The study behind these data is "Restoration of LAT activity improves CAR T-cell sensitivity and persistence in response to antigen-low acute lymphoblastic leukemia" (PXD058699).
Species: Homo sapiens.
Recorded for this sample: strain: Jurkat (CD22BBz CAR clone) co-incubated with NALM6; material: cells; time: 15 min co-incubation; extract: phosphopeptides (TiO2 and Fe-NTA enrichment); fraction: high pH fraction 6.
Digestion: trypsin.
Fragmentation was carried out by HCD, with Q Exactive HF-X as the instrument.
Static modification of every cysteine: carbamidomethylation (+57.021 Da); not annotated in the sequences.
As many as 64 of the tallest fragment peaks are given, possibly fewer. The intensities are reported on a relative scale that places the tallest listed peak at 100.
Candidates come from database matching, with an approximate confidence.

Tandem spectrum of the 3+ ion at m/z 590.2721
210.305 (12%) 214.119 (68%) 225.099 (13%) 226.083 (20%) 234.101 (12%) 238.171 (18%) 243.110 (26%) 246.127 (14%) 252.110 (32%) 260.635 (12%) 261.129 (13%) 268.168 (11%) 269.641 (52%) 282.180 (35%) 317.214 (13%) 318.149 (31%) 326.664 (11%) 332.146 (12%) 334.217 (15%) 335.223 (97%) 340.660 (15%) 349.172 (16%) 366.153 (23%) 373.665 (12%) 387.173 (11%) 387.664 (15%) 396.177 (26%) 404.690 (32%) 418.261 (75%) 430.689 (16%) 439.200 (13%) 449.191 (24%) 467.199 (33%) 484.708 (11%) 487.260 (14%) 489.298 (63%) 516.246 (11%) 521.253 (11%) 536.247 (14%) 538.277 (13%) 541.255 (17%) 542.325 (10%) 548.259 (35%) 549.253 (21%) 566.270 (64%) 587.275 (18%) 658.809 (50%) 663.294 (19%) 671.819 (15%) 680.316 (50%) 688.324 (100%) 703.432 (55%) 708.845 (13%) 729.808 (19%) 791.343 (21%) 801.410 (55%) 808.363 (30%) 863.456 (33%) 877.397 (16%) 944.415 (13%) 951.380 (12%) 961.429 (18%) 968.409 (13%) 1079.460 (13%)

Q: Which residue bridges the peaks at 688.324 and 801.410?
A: The step is 113.086; leucine or isoleucine (L/I) has residue mass 113.084 and matches it.

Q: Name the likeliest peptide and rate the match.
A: {"GGHNTVNQCLTAT(+79.97)PSK(+4.03)": 0.98}

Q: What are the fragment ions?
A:
m/z 688.324: y6
m/z 335.223: y3
m/z 418.261: y4-98
m/z 214.119: VN internal
m/z 566.270: b6
m/z 489.298: y5-98
m/z 703.432: y7-98
m/z 801.410: y7
m/z 680.316: b7
m/z 548.259: b6-18
m/z 467.199: b5
m/z 863.456: y8-98
m/z 404.690: b8^2
m/z 252.110: b3
m/z 808.363: b8
m/z 396.177: b8-17^2
m/z 243.110: NQ internal
m/z 449.191: b5-18
m/z 366.153: b4
m/z 791.343: b8-17
m/z 663.294: b7-17
m/z 238.171: y2
m/z 961.429: y8
m/z 587.275: y5
m/z 340.660: b7^2
m/z 536.247: y9-18^2
m/z 317.214: y3-18
m/z 944.415: y8-17
m/z 538.277: a6
m/z 968.409: b9
m/z 225.099: b5-18^2
m/z 951.380: b9-17
m/z 234.101: b5^2
m/z 332.146: b7-17^2
m/z 484.708: b9^2

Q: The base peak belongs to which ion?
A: For m/z 688.324, the assignment is y6: the last 6 residues (TATPSK), charge 1+.